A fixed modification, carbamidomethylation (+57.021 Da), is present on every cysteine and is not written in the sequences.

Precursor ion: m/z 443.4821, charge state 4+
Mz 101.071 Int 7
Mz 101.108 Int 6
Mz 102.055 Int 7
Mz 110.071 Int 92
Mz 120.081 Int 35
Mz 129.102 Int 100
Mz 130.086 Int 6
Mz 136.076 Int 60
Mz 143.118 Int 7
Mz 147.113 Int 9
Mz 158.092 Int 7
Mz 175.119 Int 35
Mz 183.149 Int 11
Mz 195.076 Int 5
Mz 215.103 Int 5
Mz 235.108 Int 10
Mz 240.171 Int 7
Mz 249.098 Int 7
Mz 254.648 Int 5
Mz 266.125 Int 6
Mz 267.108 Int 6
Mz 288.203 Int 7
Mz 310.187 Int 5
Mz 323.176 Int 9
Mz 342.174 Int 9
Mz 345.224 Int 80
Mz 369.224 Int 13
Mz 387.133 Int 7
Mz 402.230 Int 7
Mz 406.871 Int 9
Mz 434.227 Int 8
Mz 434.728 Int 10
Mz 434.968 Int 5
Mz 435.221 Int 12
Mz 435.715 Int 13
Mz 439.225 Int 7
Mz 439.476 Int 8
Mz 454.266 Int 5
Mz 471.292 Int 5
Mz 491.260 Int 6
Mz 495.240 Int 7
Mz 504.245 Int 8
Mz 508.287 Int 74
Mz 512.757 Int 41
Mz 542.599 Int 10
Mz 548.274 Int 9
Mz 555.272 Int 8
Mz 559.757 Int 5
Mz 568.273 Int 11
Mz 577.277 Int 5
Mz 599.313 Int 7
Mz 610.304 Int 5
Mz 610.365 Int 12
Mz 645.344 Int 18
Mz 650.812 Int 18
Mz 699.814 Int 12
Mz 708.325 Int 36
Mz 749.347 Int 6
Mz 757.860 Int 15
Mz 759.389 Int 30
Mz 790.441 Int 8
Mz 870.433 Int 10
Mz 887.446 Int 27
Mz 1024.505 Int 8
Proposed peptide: KKVDFEHQNHYGIR (very high)
PTMs: none
Precursor mass error: +1.8 ppm
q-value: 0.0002
Measured neutral mass: 1769.899 Da
Order not fixed by the main ion series: none
Peak assignments:
* 101.071 = imm. Q
* 101.108 = a1
* 102.055 = imm. E
* 110.071 = imm. H
* 120.081 = imm. F
* 129.102 = b2^2
* 136.076 = imm. Y
* 158.092 = y1-NH3
* 175.119 = y1
* 215.103 = internal VD
* 240.171 = b2-NH3
* 249.098 = internal EH-H2O
* 254.648 = y4^2
* 266.125 = internal HQ
* 267.108 = internal EH
* 288.203 = y2
* 323.176 = y5^2
* 342.174 = y8^3
* 345.224 = y3
* 435.715 = y7-NH3^2
* 439.225 = prec-NH3^4
* 439.476 = prec-NH3^4 isotope
* 454.266 = b4-NH3
* 471.292 = b4
* 491.260 = y4-NH3
* 495.240 = b12^3
* 504.245 = y8-NH3^2
* 508.287 = y4
* 512.757 = y8^2
* 548.274 = y13^3
* 555.272 = b9-NH3^2
* 568.273 = y9-H2O^2
* 577.277 = y9^2
* 645.344 = y5
* 650.812 = y10^2
* 699.814 = y11-NH3^2
* 708.325 = y11^2
* 749.347 = y12-NH3^2
* 757.860 = y12^2
* 759.389 = y6
* 887.446 = y7
* 1024.505 = y8

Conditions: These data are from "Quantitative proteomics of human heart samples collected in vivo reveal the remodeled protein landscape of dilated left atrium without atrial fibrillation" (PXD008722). The sample is from Homo sapiens. Experimental condition: material: right atrium biopsy; clinical group: mitral valve regurgitation; fraction: 9. For digestion, trypsin was used. Mass spectrometer Q Exactive, fragmentation HCD.